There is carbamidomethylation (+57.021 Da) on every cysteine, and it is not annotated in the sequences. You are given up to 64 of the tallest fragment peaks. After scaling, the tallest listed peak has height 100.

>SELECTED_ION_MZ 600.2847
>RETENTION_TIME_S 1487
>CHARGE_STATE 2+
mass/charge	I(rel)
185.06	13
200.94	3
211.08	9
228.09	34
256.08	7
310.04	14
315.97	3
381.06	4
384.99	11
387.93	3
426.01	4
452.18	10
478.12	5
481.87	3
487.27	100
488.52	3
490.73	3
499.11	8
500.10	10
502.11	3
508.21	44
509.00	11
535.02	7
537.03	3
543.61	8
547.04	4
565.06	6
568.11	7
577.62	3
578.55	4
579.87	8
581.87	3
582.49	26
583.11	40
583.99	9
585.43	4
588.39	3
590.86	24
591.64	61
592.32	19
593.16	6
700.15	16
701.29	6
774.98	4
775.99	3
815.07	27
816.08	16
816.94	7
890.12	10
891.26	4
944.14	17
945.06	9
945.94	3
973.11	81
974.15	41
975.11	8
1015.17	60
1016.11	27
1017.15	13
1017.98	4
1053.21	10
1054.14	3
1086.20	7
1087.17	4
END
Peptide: IAAEDTM[Oxidation]AAYK 99%
Modifications: oxidation on M7; Molecular formula: C51H82N12O19S; Calculated monoisotopic mass: 1198.5540 Da; Precursor mass error: +0.7 ppm; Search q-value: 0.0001
Annotated peaks: 185.06 b2 | 228.09 a3 | 256.08 b3 | 310.04 y2 | 381.06 y3 | 384.99 b4 | 452.18 y4 | 499.11 y9-H2O^2+ | 500.10 b5 | 508.21 y9^2+ | 543.61 y10^2+ | 583.11 b6-H2O | 583.99 b6-H2O 13C | 590.86 parent-H2O^2+ | 700.15 y6 | 701.29 y6 13C | 815.07 y7 | 816.08 y7 13C | 890.12 b9 | 891.26 b9 13C | 944.14 y8 | 945.06 y8 13C | 1015.17 y9 | 1016.11 y9 13C | 1053.21 b10 | 1054.14 b10 13C | 1086.20 y10 | 1087.17 y10 13C

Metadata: Proteolytic enzyme: trypsin. Fragmentation used: CID. Fragment tolerance: 0.5 m/z.